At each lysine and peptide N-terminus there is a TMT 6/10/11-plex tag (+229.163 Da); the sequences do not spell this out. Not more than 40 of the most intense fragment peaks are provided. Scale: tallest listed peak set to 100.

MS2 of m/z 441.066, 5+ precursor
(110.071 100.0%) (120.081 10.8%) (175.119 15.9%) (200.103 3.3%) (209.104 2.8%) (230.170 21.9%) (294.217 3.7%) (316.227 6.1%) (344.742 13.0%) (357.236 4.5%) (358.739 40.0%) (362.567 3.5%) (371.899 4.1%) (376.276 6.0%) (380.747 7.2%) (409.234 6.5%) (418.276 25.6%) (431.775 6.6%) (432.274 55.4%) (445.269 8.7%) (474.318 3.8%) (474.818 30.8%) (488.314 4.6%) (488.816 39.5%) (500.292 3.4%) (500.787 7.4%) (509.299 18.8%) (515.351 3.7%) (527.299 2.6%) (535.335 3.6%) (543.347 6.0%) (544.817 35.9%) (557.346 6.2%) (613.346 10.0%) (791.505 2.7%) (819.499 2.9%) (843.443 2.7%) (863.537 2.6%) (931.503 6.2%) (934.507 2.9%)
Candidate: KEFLHAQEEVKR (high)
Modifications: only the fixed ones; Chemical formula: C91[13C]12H168N23[15N]3O26; Theoretical neutral mass: 2200.2937 Da; Share of listed intensity explained: 76%; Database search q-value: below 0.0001; Protein: 26S proteasome regulatory subunit 6B (PSMC4, P43686); Residues whose order the peaks leave open: V10-K11
Labelled peaks:
- H immonium, 110.071
- F immonium, 120.081
- y_1, 175.119
- int AQ, 200.103
- int HA, 209.104
- intact tag, 230.170
- b_1^2+, 294.217
- y_3^2+, 316.227
- b_2^2+, 358.739
- b_5^3+, 371.899
- y_4^2+, 380.747
- y_8^3+, 409.234
- b_3^2+, 432.274
- y_5^2+, 445.269
- b_4^2+, 488.816
- y_6-18^2+, 500.292
- y_6-17^2+, 500.787
- y_6^2+, 509.299
- y_2-17, 515.351
- y_7^2+, 544.817
- b_5^2+, 557.346
- y_8^2+, 613.346
- b_3, 863.537

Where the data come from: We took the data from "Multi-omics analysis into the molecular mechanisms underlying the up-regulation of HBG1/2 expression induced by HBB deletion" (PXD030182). Species of origin: Homo sapiens. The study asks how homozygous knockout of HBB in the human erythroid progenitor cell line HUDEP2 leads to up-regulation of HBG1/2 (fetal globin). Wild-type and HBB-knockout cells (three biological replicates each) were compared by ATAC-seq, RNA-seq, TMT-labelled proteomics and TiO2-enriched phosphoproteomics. Proteolytic enzyme: trypsin. Run on LTQ Orbitrap, fragmented with HCD.